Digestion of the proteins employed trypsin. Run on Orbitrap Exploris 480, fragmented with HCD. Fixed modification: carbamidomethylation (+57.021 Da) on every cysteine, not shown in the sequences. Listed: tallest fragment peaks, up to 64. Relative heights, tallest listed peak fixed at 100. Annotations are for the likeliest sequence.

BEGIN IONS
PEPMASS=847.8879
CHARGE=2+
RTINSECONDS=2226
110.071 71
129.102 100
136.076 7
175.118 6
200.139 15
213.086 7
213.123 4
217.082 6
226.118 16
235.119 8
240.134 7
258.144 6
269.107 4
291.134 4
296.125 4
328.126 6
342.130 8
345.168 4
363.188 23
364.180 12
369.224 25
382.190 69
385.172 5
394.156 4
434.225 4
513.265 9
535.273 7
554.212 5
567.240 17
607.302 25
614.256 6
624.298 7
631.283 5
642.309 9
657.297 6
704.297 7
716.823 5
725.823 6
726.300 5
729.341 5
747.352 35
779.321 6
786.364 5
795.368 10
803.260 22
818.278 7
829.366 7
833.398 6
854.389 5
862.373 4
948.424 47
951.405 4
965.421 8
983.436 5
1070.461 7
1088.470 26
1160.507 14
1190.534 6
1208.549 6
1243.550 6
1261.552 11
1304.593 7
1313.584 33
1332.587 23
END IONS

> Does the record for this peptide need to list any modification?
The answer is no.

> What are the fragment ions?
110.07,imm H
200.14,internal AK
213.09,internal DP
217.08,y(2)-H2O
226.12,internal PQ
235.12,internal HP
240.13,internal KE-H2O
258.14,internal KE
269.11,internal MH
342.13,internal PED
363.19,y(3)
364.18,b(3)-H2O
382.19,b(3)
385.17,internal PDTA
434.23,y(4)
513.27,internal PDTAK
535.27,y(5)
554.21,internal PEDPD
567.24,internal PQPED
607.30,b(5)
631.28,b(11)++
642.31,internal PDTAKE
657.30,y(12)++
716.82,y(13)-H2O++
725.82,y(13)++
729.34,y(7)-H2O
747.35,y(7)
786.36,b(14)-H2O++
795.37,b(14)++
833.40,b(7)
862.37,y(8)
948.42,b(8)
1070.46,y(10)-H2O
1088.47,y(10)
1160.51,b(10)
1243.55,b(11)-H2O
1261.55,b(11)
1304.59,a(12)
1313.58,y(12)
1332.59,b(12)

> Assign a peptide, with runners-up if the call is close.
LMHPQPEDPDTAKES, 0.99

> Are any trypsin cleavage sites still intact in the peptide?
1; cleavage was missed after K13.

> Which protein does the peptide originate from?
S-arrestin (SAG, P08168), residues 355 to 369.